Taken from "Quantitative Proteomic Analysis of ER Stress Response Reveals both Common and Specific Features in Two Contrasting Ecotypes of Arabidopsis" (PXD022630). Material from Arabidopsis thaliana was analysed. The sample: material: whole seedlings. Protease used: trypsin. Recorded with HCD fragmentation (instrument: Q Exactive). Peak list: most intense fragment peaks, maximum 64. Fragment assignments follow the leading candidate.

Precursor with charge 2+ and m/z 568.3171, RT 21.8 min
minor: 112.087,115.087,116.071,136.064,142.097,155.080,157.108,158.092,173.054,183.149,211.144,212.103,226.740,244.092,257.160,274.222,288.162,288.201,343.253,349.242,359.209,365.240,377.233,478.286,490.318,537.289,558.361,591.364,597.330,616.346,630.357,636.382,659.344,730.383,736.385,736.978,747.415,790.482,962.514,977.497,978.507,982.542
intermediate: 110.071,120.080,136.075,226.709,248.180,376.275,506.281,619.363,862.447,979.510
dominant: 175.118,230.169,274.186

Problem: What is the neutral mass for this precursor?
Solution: 1134.620 Da, calculated as (m/z − 1.00728) × 2.

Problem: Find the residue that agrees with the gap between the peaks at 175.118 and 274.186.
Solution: Peak-to-peak difference 99.068; matches valine (V), residue mass 99.068.

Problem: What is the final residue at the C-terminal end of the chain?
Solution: Arginine, written R.

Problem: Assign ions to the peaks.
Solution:
175.118,y_1
274.186,y_2
630.357,y_5
377.233,b_1
506.281,b_2
619.363,b_3
747.415,b_4
862.447,b_5
157.108,y_1-H2O
158.092,y_1-NH3
257.160,y_2-NH3
349.242,a_1
478.286,a_2
591.364,a_3
244.092,int QD
112.087,immonium R-NH3
120.080,immonium F
230.169,tag ion

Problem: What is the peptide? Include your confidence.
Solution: (+229.16)-FELQDVR (prob. 0.99)

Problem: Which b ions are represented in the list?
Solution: b1, b2, b3, b4 and b5.

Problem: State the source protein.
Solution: K(+) efflux antiporter 2, chloroplastic (KEA2, O65272), residues 956 to 962 (shared; other genes: 2).

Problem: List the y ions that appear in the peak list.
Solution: y1, y2 and y5.